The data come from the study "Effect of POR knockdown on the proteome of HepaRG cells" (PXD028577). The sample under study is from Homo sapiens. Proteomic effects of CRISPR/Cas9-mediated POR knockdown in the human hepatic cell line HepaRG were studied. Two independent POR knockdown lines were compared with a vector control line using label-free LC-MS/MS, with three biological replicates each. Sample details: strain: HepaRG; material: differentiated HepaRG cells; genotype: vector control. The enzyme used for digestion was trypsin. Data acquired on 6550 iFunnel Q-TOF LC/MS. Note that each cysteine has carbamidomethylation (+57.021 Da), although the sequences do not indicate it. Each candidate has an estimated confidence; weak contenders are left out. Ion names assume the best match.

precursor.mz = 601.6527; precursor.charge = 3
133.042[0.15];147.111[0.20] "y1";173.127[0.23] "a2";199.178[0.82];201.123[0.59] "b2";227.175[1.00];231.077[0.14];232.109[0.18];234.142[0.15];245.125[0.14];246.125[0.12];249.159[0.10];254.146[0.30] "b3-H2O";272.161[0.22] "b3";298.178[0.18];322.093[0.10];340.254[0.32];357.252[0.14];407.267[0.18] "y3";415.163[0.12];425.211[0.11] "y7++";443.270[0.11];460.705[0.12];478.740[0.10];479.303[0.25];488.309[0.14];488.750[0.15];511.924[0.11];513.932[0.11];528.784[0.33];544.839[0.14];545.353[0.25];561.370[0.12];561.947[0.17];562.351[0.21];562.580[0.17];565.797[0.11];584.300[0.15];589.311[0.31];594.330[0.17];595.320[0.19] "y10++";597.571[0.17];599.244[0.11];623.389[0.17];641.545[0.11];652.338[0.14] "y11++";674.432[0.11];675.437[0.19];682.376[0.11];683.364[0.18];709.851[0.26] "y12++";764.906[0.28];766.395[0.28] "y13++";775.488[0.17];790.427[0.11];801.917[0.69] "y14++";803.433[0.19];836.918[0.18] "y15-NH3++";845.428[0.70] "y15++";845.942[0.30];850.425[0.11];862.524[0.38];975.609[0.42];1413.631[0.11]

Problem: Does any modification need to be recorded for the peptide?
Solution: No reportable modification.

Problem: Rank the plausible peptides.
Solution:
- LSALDNLLNHSSMFLK	confident, 99%

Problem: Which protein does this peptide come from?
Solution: Hypoxia up-regulated protein 1 (HYOU1, Q9Y4L1), residues 822 to 837.

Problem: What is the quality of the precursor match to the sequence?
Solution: Error -1.9 ppm vs. calculated m/z 601.6538.

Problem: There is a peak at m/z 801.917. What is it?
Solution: m/z 801.917 corresponds to y14++, i.e. the last 14 residues (ALDNLLNHSSMFLK), charge 2+.

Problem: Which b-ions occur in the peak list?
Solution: b2 and b3.